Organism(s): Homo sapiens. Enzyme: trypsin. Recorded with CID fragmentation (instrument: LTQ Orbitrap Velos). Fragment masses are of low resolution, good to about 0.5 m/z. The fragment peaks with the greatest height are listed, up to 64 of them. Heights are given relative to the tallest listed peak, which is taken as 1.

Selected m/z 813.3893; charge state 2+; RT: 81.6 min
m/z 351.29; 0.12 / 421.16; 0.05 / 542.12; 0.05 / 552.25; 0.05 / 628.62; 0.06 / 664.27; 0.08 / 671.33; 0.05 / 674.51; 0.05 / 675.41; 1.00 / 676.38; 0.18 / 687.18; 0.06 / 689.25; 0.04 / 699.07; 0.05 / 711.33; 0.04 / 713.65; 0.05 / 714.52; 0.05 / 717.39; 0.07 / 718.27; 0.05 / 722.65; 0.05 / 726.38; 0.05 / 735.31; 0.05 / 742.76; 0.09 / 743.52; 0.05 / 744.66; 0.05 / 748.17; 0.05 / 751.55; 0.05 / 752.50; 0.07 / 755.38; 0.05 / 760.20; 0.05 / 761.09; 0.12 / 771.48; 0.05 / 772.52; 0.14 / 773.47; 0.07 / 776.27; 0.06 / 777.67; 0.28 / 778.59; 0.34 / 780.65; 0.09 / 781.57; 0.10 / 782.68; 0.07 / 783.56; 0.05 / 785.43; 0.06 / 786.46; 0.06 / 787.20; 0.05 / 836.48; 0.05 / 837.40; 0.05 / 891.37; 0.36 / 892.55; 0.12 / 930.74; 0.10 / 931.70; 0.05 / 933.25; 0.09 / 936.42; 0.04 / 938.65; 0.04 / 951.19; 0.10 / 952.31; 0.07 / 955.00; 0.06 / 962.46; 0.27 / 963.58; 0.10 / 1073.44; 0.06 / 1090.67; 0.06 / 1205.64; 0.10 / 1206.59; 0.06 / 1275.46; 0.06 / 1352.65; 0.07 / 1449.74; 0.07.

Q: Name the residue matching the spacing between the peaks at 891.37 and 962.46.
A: That is a gap of 71.09, so it matches alanine (A) (residue mass 71.04).

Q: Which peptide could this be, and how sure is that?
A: C(cam)LM(ox)DQATDPNILGR(+6) 99%

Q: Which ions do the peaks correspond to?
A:
351.29  y3
675.41  y6
891.37  y8
962.46  y9
1090.67  y10
1205.64  y11
1352.65  y12
421.16  b3
664.27  b5
735.31  b6
836.48  b7
951.19  b8
1275.46  b11
772.52  y7-H2O
717.39  b6-H2O
933.25  b8-H2O
676.38  y6 isotope
892.55  y8 isotope
952.31  b8 isotope
963.58  y9 isotope
1206.59  y11 isotope